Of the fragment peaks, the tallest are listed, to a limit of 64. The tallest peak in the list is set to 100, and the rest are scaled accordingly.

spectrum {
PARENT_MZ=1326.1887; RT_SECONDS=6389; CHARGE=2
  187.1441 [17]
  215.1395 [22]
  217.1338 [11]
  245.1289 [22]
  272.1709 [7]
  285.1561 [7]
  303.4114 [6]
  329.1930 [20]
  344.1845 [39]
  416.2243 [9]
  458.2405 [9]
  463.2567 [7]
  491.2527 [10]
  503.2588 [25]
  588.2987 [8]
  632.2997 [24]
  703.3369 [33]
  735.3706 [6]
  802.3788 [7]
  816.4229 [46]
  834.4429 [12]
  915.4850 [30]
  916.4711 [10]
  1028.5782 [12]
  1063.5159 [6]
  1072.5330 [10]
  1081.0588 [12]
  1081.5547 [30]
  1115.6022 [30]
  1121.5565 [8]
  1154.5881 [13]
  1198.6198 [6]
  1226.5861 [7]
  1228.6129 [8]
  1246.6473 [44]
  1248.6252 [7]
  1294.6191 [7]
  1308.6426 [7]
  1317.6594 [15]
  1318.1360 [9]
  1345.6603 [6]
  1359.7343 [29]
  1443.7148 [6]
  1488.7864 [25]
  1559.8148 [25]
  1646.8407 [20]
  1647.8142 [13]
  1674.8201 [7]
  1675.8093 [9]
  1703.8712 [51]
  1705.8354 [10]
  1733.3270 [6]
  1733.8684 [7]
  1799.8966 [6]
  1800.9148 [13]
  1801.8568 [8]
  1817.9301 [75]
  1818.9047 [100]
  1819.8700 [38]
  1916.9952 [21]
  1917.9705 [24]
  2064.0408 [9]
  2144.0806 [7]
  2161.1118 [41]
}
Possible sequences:
1) TLEFPFVNGSAEIMSLVLAESSPGR	90%
PTMs: none
Calculated monoisotopic mass: 2650.3313 Da
Matched intensity: 77%
Protein match: Structural maintenance of chromosomes flexible hinge domain-containing protein 1 (SMCHD1, A6NHR9)
Location: 1560-1584
Observed mass: 2650.363 Da
Labelled peaks:
  329.1930 y3 +PGR
  416.2243 y4 +S
  503.2588 y5 +S
  632.2997 y6 +E
  703.3369 y7 +A
  816.4229 y8 +L
  915.4850 y9 +V
  1028.5782 y10 +L
  1115.6022 y11 +S
  1246.6473 y12 +M
  1359.7343 y13 +I
  1488.7864 y14 +E
  1559.8148 y15 +A
  1646.8407 y16 +S
  1703.8712 y17 +G
  1817.9301 y18 +N
  1916.9952 y19 +V
  2064.0408 y20 +F
  2161.1118 y21 +P
  1081.0588 y21++
  1154.5881 y22++ +F
  215.1395 b2 +TL
  344.1845 b3 +E
  491.2527 b4 +F
  588.2987 b5 +P
  735.3706 b6 +F
  834.4429 b7 +V
  1799.8966 y18-H2O
  1800.9148 y18-NH3
  2144.0806 y21-NH3
  1072.5330 y21-NH3++
  1818.9047 b17-NH3
  187.1441 a2
  463.2567 a4
  1317.6594 prec-NH3++
  217.1338 int. FP-CO
  245.1289 int. FP
  458.2405 int. PFVN

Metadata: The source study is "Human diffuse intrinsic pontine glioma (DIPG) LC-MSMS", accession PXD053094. Source organism: Homo sapiens. Conditions of this sample: material: anti-Flag immunoprecipitate from whole-cell lysate; extract: Flag affinity pull-down, SDS-PAGE gel bands. Proteolytic enzyme: trypsin. Data were collected with HCD fragmentation on Q Exactive HF.